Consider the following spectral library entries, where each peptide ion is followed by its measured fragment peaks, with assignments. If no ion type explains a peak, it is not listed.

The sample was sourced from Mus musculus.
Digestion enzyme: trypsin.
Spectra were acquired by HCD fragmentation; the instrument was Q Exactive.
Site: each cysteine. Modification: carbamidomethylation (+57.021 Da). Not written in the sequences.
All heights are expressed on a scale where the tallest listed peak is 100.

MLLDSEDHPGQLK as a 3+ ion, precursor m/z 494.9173
1. 1125.52=11 [y10]
2. 1010.48=8 [y9]
3. 794.41=6 [y7]
4. 679.38=6 [y6]
5. 676.34=5 [y12++]
6. 619.81=23 [y11++]
7. 610.80=5 [y11-H2O++]
8. 563.26=17 [y10++]
9. 554.26=5 [y10-H2O++]
10. 542.33=30 [y5]
11. 505.75=13 [y9++]
12. 445.28=6 [y4]
13. 283.14=9 [int(PGQ)]
14. 260.20=13 [y2]
15. 245.13=19 [b2]
16. 217.14=100 [a2]
17. 147.11=41 [y1]
18. 130.09=26 [y1-NH3]
19. 129.10=46 [y1-H2O]
20. 110.07=40 [immonium H]
21. 104.05=37 [immonium M]
Assignment confidence: 0.99

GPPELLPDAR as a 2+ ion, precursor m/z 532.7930
1. 910.50=26 [y8]
2. 684.40=5 [y6]
3. 571.32=9 [y5]
4. 458.24=8 [y4]
5. 455.75=4 [y8++]
6. 246.16=15 [y2]
7. 175.12=14 [y1]
8. 158.09=3 [y1-NH3]
9. 155.08=27 [b2]
10. 127.09=48 [a2]
11. 102.06=7 [immonium E]
12. 88.04=5 [immonium D]
13. 86.10=100 [immonium L/I]
14. 84.04=15 [immonium E-H2O]
Assignment confidence: 0.99

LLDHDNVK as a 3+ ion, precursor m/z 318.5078
1. 727.34=3 [y6]
2. 612.31=4 [y5]
3. 482.16=2 [int(DHDN)]
4. 481.20=1 [int(LDHD)]
5. 475.25=4 [y4]
6. 466.21=2 [int(HDNV)]
7. 420.71=6 [y7++]
8. 411.71=1 [y7-H2O++]
9. 368.12=1 [int(DHD)]
10. 367.14=2 [int(HDN)]
11. 364.17=9 [y6++]
12. 360.23=2 [y3]
13. 355.66=1 [y6-NH3++]
14. 355.17=1 [y6-H2O++]
15. 306.66=11 [y5++]
16. 246.18=1 [y2]
17. 199.18=4 [a2]
18. 147.11=18 [y1]
19. 130.09=12 [y1-NH3]
20. 129.10=17 [y1-H2O]
21. 110.07=10 [immonium H]
22. 101.11=1 [immonium K]
23. 88.04=2 [immonium D]
24. 86.10=100 [immonium L/I]
25. 84.08=15 [immonium K-NH3]
26. 74.06=1 [y1++]
27. 72.08=10 [immonium V]
Assignment confidence: 0.99